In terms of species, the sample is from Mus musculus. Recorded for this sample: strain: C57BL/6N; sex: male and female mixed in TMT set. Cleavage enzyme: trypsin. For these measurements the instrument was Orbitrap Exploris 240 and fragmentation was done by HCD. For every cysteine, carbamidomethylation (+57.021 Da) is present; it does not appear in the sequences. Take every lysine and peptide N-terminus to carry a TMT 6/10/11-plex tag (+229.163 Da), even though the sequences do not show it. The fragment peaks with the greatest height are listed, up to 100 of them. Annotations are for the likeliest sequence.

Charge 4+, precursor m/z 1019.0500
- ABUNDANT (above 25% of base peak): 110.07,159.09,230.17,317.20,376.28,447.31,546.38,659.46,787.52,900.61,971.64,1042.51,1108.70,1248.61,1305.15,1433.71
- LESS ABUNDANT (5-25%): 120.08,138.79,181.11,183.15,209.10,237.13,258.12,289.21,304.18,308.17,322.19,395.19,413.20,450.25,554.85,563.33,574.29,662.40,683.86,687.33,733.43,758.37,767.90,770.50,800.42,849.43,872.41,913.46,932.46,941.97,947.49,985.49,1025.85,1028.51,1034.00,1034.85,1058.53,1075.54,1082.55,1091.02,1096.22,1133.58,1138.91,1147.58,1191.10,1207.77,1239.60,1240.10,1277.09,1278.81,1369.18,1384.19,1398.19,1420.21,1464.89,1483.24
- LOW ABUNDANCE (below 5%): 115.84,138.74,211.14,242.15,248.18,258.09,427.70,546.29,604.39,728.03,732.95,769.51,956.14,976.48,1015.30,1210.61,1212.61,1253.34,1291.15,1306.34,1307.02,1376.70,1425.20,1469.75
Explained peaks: 110.07: imm. H, 1248.61: b21++, 1042.51: b17++, 900.61: y6+, 546.38: y3+, 971.64: y7+, 447.31: y2+, 787.52: y5+, 659.46: y4+, 1305.15: b22++, 159.09: imm. W, 1108.70: y8+, 230.17: tag ion, 317.20: b1+, 376.28: y1+, 1433.71: b24++, 554.85: y8++, 209.10: internal HA, 872.41: b6+, 1483.24: b25++, 1147.58: b19++, 683.86: b10++, 1398.19: b23++, 574.29: b3+, 413.20: internal PISD, 913.46: b14++, 985.49: b16++, 770.50: y5-NH3+, 1058.53: b27+++, 1240.10: b21-NH3++, 1207.77: y9+, 308.17: internal AVH, 183.15: internal PI-CO, 289.21: a1+, 1034.85: b26+++, 450.25: internal HALQ, 849.43: b13++, 1278.81: y10+, 941.97: b15++, 181.11: internal HA-CO, 1138.91: b29+++, 237.13: internal VH, 1191.10: b20++, 1034.00: b17-NH3++, 322.19: internal HAL, 767.90: b12++, 258.12: internal WA, 758.37: b5+, 1096.22: b28+++, 1082.55: b8+, 1239.60: b21-H2O++, 1464.89: y11+, 258.09: internal PC, 1210.61: b9+, 546.29: a3+, 211.14: internal PI, 1425.20: b24-NH3++, 976.48: b16-H2O++, 732.95: y11++, 604.39: y9++, 242.15: internal IQ
Match: SPCPSNPIQRPAYQGSNPISDIWAVHALQIVAK (0.99)
Modified residues: only the fixed ones | Elemental formula: C177[13C]8H292N48[15N]2O51S | Mass error: -0.3 ppm | Intensity explained: 87% | Neutral mass: 4072.171 Da | Order not fixed by the main ion series: P2-C3, P4-S5, P7-I8, P11-A12, P18-I19